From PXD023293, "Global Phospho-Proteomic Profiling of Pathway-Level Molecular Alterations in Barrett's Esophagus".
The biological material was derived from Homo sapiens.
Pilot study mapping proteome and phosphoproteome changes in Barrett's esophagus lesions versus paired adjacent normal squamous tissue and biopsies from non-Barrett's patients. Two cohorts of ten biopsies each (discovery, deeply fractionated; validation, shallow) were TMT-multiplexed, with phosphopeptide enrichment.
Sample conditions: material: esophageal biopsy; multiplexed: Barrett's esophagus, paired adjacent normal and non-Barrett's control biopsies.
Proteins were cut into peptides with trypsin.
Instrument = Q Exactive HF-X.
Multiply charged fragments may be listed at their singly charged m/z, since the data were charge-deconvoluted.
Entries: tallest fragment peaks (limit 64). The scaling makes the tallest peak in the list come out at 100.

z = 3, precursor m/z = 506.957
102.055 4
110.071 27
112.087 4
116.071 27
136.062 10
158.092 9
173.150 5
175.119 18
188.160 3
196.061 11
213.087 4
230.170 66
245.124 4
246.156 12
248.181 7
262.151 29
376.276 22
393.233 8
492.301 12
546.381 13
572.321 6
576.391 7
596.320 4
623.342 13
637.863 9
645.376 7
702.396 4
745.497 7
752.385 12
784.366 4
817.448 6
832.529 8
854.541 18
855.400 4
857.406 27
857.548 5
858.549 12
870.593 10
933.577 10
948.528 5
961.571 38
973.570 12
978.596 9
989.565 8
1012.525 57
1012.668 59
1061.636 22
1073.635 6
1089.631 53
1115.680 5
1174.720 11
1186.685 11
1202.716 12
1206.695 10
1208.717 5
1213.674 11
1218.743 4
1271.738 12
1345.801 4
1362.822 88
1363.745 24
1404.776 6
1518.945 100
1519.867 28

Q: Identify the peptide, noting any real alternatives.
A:
1) (+229.16)-GTK(+229.16)SEQLSNP: 98%

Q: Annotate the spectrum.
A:
230.170 → intact tag
1089.631 → b6
961.571 → b5
116.071 → y1
1061.636 → a6
1271.738 → b8-H2O
1202.716 → b7
1174.720 → a7
933.577 → a5
832.529 → b4
645.376 → b8^2
745.497 → b3
102.055 → imm. E
213.087 → y2-NH3
702.396 → b9^2

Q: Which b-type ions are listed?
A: b3, b4, b5, b6, b7, b8 and b9.

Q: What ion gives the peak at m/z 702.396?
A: m/z 702.396 is assigned as b9^2, that is, the first 9 residues (GTKSEQLSN), charge 2+.

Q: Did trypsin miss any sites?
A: The peptide has 1, after K3.

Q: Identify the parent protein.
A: Histone deacetylase 2 (HDAC2, Q92769), residues 479 to 488.